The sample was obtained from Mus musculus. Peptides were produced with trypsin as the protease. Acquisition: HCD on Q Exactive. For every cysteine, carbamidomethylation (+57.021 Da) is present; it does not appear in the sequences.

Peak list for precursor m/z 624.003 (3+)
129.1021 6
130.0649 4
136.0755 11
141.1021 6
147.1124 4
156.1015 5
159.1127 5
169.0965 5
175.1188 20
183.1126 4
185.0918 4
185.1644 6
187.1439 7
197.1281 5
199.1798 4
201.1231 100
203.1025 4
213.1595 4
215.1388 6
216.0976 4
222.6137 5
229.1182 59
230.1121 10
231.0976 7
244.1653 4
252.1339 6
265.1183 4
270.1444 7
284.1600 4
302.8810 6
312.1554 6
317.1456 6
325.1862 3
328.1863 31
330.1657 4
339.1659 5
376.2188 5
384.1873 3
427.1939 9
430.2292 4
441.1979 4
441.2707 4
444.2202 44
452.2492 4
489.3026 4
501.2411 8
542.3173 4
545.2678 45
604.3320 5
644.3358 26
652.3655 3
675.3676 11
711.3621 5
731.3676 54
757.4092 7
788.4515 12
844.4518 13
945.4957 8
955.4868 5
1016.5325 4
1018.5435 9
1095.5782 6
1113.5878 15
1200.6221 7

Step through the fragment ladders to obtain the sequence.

The precursor, m/z 624.003 with charge state 3+, has neutral mass 1868.987 Da.

y ions in order from the C-terminus, measured from water plus a proton (19.018):
y1 175.1188: +156.1010 = R
y 444.2202: +269.1014 = residues left unassigned
y 545.2678: +101.0476 = T
y 644.3358: +99.0680 = V
y 731.3676: +87.0318 = S
y 844.4518: +113.0842 = L/I
y 945.4957: +101.0439 = T
y 1016.5325: +71.0368 = A
y 1113.5878: +97.0553 = P
y 1200.6221: +87.0343 = S
From the last y ion to the whole peptide (MH+): 669.37 = residues left unassigned

Reading the b ions from the N-terminus, with a proton (1.007) as the start:
b2 229.1182: +228.1109 = a gap, perhaps D + L/I, or E + V, or M + P
b3 328.1863: +99.0681 = V
b4 441.2707: +113.0844 = L/I
b5 542.3173: +101.0466 = T
b7 757.4092: +215.0919 = a gap, perhaps N + T, or Q + S

From b 542.3173, y 1200.6221 and the neutral mass: 128.06 = Q

What the steps support is [228.1109]VLTQSPATLSVT[269.1014]R; they leave the rest open. L = Leu or Ile.

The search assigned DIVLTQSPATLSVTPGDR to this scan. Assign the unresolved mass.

DI weighs 228.111, for the gap of 228.1109.
PGD weighs 269.101, for the gap of 269.1014.
Calculated mass 1868.984 Da; observed 1868.987 Da.

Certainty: 99%
Peaks accounted for:
ion	m/z
y1+	175.1188
y4+	444.2202
y4++	222.6137
y5+	545.2678
y6+	644.3358
y7+	731.3676
y8+	844.4518
y9+	945.4957
y10+	1016.5325
y11+	1113.5878
y12+	1200.6221
b2+	229.1182
b3+	328.1863
b4+	441.2707
b5+	542.3173
b7+	757.4092
y4-NH3+	427.1939
y11-H2O+	1095.5782
b6-H2O+	652.3655
a2+	201.1231
int PA-CO	141.1021
int PA	169.0965
int SP	185.0918
int IV-CO	185.1644
int LT-CO	187.1439
int LT-H2O	197.1281
int IV	213.1595
int LT	215.1388
int QS	216.0976
int TQ	230.1121
int PAT-H2O	252.1339
int PAT	270.1444
int TQS	317.1456
int QSPA	384.1873
int LTQS	430.2292